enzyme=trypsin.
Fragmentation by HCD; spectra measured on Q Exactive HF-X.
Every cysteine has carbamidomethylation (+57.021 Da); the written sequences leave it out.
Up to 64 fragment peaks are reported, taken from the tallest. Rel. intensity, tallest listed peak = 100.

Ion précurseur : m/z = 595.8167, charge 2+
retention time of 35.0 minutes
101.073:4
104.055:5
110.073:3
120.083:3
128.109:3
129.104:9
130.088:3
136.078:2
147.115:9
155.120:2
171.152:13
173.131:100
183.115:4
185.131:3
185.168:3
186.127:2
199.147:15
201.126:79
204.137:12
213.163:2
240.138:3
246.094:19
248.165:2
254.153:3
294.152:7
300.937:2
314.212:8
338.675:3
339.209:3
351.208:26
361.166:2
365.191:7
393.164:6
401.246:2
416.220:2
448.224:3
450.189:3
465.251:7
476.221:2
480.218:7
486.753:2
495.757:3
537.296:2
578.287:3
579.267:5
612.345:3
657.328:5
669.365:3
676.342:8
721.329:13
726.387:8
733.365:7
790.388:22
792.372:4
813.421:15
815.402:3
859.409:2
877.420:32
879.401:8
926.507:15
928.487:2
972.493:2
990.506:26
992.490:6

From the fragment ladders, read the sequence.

Precursor neutral mass is 1189.619 Da (m/z 595.8167, charge state 2+).

Series: y; read from: C-terminus; start: water plus a proton (19.018):
y1 147.115: +128.097 = K
y2 294.152: +147.037 = M(+15.99)
y3 365.191: +71.039 = A
y4 480.218: +115.027 = D
y6 676.342: +196.124 = a gap that could be P + V
y7 733.365: +57.023 = G
y8 790.388: +57.023 = G
y9 877.420: +87.032 = S
y10 990.506: +113.086 = L/I
Remainder from the last y ion to MH+: 200.12 = a gap that could be L/I + S, or T + V

Reading the b ions from the N-terminus, with a proton (1.007) as the start:
b2 201.126: +200.119 = a gap that could be L/I + S, or T + V
b3 314.212: +113.086 = L/I
b4 401.246: +87.034 = S
b? 612.345: +211.099 = a gap that could be N + P

The complement of y 676.342 lies 97.05 from b 612.345: P
The complement of y 480.218 lies 99.07 from b 612.345: V

Result: {200.119}LSGGPVDAM[+15.9949]K, incomplete where a mass is shown. I and L are not distinguished.

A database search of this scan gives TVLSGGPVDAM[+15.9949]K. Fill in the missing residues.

The gap of 200.119 is TV, calculated 200.116.
The peptide's calculated mass is 1189.601 Da.

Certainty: 0.99
Peak identities: 104.055 = immonium M; 129.104 = y1-H2O+; 130.088 = y1-NH3+; 147.115 = y1+; 173.131 = a2+; 183.115 = b2-H2O+; 185.168 = internal VL-CO; 201.126 = b2+; 213.163 = internal VL; 254.153 = internal GPV; 294.152 = y2+; 314.212 = b3+; 338.675 = y6++; 365.191 = y3+; 401.246 = b4+; 416.220 = y4-CH4SO+; 480.218 = y4+; 486.753 = y10-H2O++; 495.757 = y10++; 612.345 = b7+; 669.365 = y7-CH4SO+; 676.342 = y6+; 726.387 = y8-CH4SO+; 733.365 = y7+; 790.388 = y8+; 813.421 = y9-CH4SO+; 859.409 = y9-H2O+; 877.420 = y9+; 926.507 = y10-CH4SO+; 972.493 = y10-H2O+; 990.506 = y10+